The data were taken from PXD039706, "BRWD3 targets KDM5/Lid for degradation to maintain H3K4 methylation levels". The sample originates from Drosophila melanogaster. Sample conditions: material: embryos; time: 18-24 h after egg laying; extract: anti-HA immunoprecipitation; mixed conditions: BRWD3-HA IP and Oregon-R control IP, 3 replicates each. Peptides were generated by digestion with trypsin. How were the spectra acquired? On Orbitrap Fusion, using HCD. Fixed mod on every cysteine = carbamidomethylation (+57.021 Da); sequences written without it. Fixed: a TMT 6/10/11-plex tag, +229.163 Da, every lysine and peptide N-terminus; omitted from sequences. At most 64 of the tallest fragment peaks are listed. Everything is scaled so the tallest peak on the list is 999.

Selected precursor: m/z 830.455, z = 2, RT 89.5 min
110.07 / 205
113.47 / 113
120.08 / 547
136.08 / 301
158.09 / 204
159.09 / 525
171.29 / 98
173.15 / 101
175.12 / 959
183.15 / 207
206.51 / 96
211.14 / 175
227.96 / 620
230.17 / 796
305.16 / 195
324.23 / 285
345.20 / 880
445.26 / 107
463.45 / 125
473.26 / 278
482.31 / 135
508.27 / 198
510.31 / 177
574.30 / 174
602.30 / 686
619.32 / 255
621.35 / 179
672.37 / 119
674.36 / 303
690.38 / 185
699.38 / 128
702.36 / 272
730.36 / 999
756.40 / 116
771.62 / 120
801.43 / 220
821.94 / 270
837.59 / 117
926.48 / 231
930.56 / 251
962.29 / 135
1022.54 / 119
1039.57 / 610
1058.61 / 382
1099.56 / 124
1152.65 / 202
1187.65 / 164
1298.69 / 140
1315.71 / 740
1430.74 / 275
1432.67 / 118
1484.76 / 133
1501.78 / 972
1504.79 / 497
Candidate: DQEQVPLLWFR 0.98
Formula: C75[13C]4H119N18[15N]O20 | Matched intensity: 66% | Backbone bonds with an ion: 8 of 10
Identified fragments:
120.08: F immonium
158.09: y1-NH3
159.09: W immonium
175.12: y1
183.15: internal-PL-CO
211.14: internal-PL
230.17: whole tag
305.16: y2-NH3
324.23: internal-PLL
345.20: b1
445.26: a2
473.26: b2
508.27: y3
510.31: internal-PLLW
574.30: a3
602.30: b3
621.35: y4
702.36: a4
730.36: b4
821.94: parent-NH3++
926.48: b6
930.56: y7
1022.54: b7-NH3
1039.57: b7
1058.61: y8
1152.65: b8
1187.65: y9
1298.69: y10-NH3
1315.71: y10